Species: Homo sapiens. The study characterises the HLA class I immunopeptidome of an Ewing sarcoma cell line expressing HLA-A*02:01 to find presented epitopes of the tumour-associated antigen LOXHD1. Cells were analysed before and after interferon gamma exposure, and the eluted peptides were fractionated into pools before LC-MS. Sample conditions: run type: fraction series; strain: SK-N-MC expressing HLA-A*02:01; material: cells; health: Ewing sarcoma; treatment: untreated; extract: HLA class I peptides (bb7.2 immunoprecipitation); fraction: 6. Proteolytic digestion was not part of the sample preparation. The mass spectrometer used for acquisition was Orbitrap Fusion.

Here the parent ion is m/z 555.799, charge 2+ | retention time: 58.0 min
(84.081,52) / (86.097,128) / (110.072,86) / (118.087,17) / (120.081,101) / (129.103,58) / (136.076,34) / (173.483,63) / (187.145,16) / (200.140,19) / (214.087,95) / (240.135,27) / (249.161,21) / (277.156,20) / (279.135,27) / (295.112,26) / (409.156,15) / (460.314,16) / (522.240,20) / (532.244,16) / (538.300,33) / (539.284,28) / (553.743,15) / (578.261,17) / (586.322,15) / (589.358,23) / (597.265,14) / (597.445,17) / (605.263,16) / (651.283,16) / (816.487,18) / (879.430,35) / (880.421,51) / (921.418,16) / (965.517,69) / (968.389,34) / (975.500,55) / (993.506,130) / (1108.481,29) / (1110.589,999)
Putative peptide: FM[Oxidation]NIEKTLV (confident)
Molecular formula: C50H83N11O15S | Theoretical neutral mass: 1109.5791 Da | Cleavages seen: 6 of 8 | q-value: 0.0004 | Source protein: SWI/SNF complex subunit SMARCC1 (SMARCC1, Q92922) | Location: 152-160 | Measured neutral mass: 1109.583 Da
Peak assignments:
* 84.081 = K-NH3 immonium
* 86.097 = L/I immonium
* 118.087 = y1
* 120.081 = F immonium
* 295.112 = b2
* 409.156 = b3
* 460.314 = y4
* 522.240 = b4
* 589.358 = y5
* 651.283 = b5
* 816.487 = y7
* 880.421 = b7
* 965.517 = a8
* 975.500 = b8-H2O
* 993.506 = b8
* 1110.589 = precursor